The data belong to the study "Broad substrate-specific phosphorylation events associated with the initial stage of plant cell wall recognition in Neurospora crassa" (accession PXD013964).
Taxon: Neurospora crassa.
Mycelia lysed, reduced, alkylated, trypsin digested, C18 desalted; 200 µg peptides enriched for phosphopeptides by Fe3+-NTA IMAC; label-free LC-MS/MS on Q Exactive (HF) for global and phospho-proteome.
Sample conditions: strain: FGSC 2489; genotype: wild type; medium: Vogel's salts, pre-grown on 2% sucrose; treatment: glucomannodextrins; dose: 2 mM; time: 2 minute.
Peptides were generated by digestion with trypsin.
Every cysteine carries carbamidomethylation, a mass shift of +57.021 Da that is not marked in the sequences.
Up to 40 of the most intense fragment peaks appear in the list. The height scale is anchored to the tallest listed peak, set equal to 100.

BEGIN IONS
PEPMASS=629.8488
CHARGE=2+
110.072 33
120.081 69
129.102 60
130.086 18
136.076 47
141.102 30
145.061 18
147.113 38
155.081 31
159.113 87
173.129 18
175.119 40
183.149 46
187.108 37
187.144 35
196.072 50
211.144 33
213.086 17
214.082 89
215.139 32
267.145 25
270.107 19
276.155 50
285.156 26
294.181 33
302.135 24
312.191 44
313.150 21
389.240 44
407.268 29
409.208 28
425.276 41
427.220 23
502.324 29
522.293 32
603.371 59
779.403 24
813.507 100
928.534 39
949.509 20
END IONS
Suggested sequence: unidentified